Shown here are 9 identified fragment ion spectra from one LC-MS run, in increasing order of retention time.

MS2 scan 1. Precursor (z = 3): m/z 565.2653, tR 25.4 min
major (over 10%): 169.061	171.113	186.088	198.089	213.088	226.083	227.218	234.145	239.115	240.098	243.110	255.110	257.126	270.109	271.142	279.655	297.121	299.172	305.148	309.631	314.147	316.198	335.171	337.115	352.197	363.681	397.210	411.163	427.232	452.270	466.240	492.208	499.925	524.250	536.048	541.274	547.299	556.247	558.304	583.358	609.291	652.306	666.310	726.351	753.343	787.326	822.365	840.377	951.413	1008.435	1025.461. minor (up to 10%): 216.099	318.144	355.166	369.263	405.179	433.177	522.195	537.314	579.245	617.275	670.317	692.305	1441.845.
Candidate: LGQQNQGQSSGPDYSK (confidence 99%)
PTMs: none | Calculated monoisotopic mass: 1692.7703 Da | Explained intensity: 58% | Taxon: Danio rerio | Precursor neutral mass: 1692.774 Da
Assigned peaks:
171.113 b2
186.088 internal-GQ
198.089 internal-QS-H2O
213.088 internal-PD
216.099 internal-QS
234.145 y2
243.110 internal-QN
257.126 internal-QQ
270.109 internal-GPD
299.172 b3
305.148 y5²⁺
314.147 internal-GQQ
397.210 y3
427.232 b4
524.250 b5-NH3
541.274 b5
609.291 y5
652.306 b6-NH3
666.310 y6
726.351 b7
753.343 y7
822.365 y8-H2O
840.377 y8
951.413 y9-NH3
1008.435 y10-NH3
1025.461 y10

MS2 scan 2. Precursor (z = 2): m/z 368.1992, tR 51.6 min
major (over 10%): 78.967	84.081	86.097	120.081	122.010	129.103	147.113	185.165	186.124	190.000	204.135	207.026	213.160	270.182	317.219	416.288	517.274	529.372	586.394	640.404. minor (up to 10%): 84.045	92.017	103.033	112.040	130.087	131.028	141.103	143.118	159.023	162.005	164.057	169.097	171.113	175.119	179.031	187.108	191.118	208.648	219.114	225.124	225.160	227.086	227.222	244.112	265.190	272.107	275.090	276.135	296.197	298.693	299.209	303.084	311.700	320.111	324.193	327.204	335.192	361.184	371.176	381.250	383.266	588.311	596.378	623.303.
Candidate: C[+45.9877]GLVIGK (confidence 90%)
Taxon: Danio rerio | Precursor neutral mass: 734.384 Da
Assigned peaks:
84.081 imm. K-NH3
86.097 imm. L/I
122.010 a1
129.103 y1-H2O
130.087 y1-NH3
143.118 internal-GL-CO
147.113 y1
171.113 internal-GL
179.031 a2
185.165 internal-LV-CO
186.124 y2-H2O
187.108 y2-NH3
204.135 y2
207.026 b2
208.648 y4²⁺
213.160 internal-LV
265.190 y5²⁺
270.182 internal-GLV
299.209 y3-H2O
317.219 y3
320.111 b3
383.266 internal-GLVI
416.288 y4
529.372 y5
586.394 y6

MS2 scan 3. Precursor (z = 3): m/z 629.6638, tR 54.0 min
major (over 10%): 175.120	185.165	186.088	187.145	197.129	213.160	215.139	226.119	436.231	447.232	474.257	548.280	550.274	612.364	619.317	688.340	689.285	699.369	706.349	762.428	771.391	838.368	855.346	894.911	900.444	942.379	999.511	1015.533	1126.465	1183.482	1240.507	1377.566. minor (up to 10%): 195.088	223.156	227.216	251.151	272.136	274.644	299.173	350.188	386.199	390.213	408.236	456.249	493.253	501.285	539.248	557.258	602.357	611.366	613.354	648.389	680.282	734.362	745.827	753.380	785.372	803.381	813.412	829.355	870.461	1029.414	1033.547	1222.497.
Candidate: LTESGSLTVVSNPQPTEK (confidence 90%)
PTMs: none | Calculated monoisotopic mass: 1885.9633 Da | Explained intensity: 20% | Taxon: Danio rerio | Precursor neutral mass: 1885.970 Da
Assigned peaks:
187.145 a2
197.129 b2-H2O
215.139 b2
350.188 y6²⁺
456.249 y4-H2O
474.257 y4
557.258 b6-H2O
699.369 y6
771.391 b8-H2O
813.412 y7
870.461 b9-H2O
900.444 y8
999.511 y9

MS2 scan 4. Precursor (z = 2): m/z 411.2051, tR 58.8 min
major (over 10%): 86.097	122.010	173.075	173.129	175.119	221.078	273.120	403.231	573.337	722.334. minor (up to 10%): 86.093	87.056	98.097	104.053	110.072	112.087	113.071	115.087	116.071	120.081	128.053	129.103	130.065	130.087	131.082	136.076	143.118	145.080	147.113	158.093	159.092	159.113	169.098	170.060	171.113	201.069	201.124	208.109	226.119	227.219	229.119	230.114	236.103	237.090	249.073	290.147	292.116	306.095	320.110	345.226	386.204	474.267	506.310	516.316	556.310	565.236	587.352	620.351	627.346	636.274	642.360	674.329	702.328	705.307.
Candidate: VC[+45.9877]GIIDR (confidence 90%)
Taxon: Danio rerio | Precursor neutral mass: 820.396 Da
Assigned peaks:
86.097 imm. L/I
112.087 imm. R-NH3
143.118 internal-GI-CO
158.093 y1-NH3
171.113 internal-GI
175.119 y1
201.124 internal-ID-CO
221.078 a2
229.119 internal-ID
249.073 b2
273.120 y2-NH3
290.147 y2
306.095 b3
320.110 internal-C[+45.9877]GI
386.204 y3-NH3
403.231 y3
516.316 y4
556.310 y5-NH3
573.337 y5
705.307 y6-NH3
722.334 y6

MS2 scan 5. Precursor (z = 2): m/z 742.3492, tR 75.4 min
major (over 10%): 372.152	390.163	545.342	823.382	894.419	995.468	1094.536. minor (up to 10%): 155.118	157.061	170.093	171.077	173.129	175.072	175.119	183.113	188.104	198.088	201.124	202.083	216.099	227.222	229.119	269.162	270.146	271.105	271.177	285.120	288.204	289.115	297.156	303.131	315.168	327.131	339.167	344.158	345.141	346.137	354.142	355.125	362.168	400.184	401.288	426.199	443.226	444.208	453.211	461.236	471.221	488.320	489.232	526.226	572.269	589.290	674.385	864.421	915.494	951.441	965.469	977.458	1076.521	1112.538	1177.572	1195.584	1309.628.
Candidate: SSNTVTAC[+45.9877]EGSILR (confidence 90%)
Precursor neutral mass: 1482.684 Da
Assigned peaks:
157.061 b2-H2O
173.129 internal-TV-CO
175.072 b2
175.119 y1
183.113 internal-TV-H2O
188.104 internal-NT-CO
198.088 internal-NT-H2O
201.124 internal-TV
202.083 internal-SN
216.099 internal-NT
271.105 b3-H2O
271.177 y2-NH3
285.120 internal-SNT-H2O
288.204 y2
289.115 b3
297.156 internal-NTV-H2O
303.131 internal-SNT
315.168 internal-NTV
362.168 a4
372.152 b4-H2O
390.163 b4
401.288 y3
461.236 a5
471.221 b5-H2O
488.320 y4
489.232 b5
545.342 y5
572.269 b6-H2O
589.290 y11-H2O²⁺
674.385 y6
823.382 y7
894.419 y8
977.458 y9-H2O
995.468 y9
1076.521 y10-H2O
1094.536 y10
1177.572 y11-H2O
1195.584 y11
1309.628 y12

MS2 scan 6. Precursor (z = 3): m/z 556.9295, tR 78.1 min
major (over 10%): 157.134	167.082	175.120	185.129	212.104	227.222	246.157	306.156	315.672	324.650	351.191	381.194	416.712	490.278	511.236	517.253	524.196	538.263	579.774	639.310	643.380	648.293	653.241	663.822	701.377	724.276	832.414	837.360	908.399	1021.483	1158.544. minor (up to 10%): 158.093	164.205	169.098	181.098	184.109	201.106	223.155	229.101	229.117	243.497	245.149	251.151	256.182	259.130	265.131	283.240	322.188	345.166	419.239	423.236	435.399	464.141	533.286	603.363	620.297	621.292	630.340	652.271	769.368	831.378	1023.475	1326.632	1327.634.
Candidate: MPNPAHLAIAEC[+45.9877]EAR (confidence 90%)
Taxon: Danio rerio | Precursor neutral mass: 1667.767 Da
Assigned peaks:
157.134 internal-LA-CO
158.093 y1-NH3
169.098 internal-PA
175.120 y1
184.109 internal-PN-CO
185.129 internal-LA
201.106 a2
212.104 internal-PN
223.155 internal-HL-CO
229.101 b2
246.157 y2
251.151 internal-HL
306.156 internal-PAH
322.188 internal-AHL
324.650 b6²⁺
381.194 b7²⁺
416.712 b8²⁺
419.239 internal-PAHL
490.278 internal-PAHLA
511.236 b5
517.253 internal-PNPAH
524.196 y4
579.774 y10²⁺
603.363 internal-PAHLAI
620.297 a6
630.340 internal-PNPAHL
648.293 b6
653.241 y5
663.822 y12²⁺
724.276 y6
769.368 y14²⁺
832.414 b8
837.360 y7
908.399 y8
1021.483 y9
1158.544 y10
1326.632 y12
1327.634 y12 iso1

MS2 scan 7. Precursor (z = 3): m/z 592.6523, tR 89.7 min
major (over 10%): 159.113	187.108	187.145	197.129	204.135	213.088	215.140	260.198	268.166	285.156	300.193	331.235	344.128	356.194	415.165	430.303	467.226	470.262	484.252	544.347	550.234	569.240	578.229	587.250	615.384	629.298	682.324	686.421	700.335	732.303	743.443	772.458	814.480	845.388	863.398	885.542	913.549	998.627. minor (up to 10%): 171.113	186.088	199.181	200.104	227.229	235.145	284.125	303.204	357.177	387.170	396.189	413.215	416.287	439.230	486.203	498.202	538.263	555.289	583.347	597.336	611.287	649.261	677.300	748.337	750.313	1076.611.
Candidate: ITAPDMAYVAGAANVAIK (confidence 99%)
PTMs: none | Calculated monoisotopic mass: 1774.9288 Da | Explained intensity: 61% | Precursor neutral mass: 1774.935 Da
Assigned peaks:
171.113 internal-VA
186.088 internal-AN
187.145 a2
197.129 b2-H2O
200.104 internal-AGA
213.088 internal-PD
215.140 b2
260.198 y2
268.166 b3-H2O
284.125 internal-APD
285.156 internal-ANV
331.235 y3
344.128 internal-PDM
356.194 internal-AANV
415.165 internal-APDM
430.303 y4
544.347 y5
578.229 internal-PDMAY
611.287 b6-H2O
615.384 y6
629.298 b6
677.300 internal-PDMAYV
682.324 b7-H2O
686.421 y7
700.335 b7
743.443 y8
814.480 y9
845.388 b8-H2O
863.398 b8
913.549 y10
1076.611 y11

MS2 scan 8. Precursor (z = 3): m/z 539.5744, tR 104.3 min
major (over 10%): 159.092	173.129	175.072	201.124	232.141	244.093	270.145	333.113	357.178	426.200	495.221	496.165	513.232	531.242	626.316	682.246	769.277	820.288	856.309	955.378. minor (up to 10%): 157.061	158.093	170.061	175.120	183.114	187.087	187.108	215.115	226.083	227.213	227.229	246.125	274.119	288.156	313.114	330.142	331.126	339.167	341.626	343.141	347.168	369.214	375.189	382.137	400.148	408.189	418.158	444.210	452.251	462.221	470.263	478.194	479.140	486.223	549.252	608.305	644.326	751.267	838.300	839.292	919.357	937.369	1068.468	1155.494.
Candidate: SSSSLSIVSSWC[+45.9877]DGR (confidence 90%)
Precursor neutral mass: 1615.701 Da
Assigned peaks:
157.061 b2-H2O
158.093 y1-NH3
159.092 imm. W
173.129 internal-SL-CO
175.072 b2
175.120 y1
183.114 internal-SL-H2O
187.108 internal-VS
201.124 internal-SL
215.115 y2-NH3
232.141 y2
244.093 b3-H2O
246.125 internal-SW-CO
270.145 internal-SSL-H2O
274.119 internal-SW
288.156 internal-SSL
330.142 y3-NH3
331.126 b4-H2O
333.113 y5-NH3²⁺
341.626 y5²⁺
347.168 y3
375.189 internal-SSSL
444.210 b5-H2O
462.221 b5
478.194 y8²⁺
479.140 y4-NH3
496.165 y4
531.242 b6-H2O
549.252 b6
644.326 b7-H2O
682.246 y5
751.267 y6-H2O
769.277 y6
838.300 y7-H2O
856.309 y7
937.369 y8-H2O
955.378 y8
1068.468 y9
1155.494 y10

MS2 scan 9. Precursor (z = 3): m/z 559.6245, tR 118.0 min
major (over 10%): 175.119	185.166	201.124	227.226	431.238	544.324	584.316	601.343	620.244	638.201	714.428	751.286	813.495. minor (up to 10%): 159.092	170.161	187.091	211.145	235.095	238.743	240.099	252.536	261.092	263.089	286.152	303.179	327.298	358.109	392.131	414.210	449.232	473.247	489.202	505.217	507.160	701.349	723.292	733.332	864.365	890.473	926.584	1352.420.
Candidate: MMEMDILVLGLQQR (confidence 99%)
PTMs: none | Calculated monoisotopic mass: 1675.8460 Da | Explained intensity: 72% | Taxon: Danio rerio | Precursor neutral mass: 1675.852 Da
Assigned peaks:
175.119 y1
235.095 a2
261.092 internal-ME
263.089 b2
286.152 y2-NH3
303.179 y2
392.131 b3
414.210 y3-NH3
431.238 y3
473.247 internal-MDIL
489.202 internal-EMDI
507.160 internal-MEMD
544.324 y4
584.316 y5-NH3
601.343 y5
638.201 b5
714.428 y6
723.292 a6
751.286 b6
813.495 y7
864.365 b7
926.584 y8

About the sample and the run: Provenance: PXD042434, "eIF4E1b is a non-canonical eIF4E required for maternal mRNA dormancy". The sample was obtained from Danio rerio. Digestion of the proteins employed trypsin. These are HCD spectra.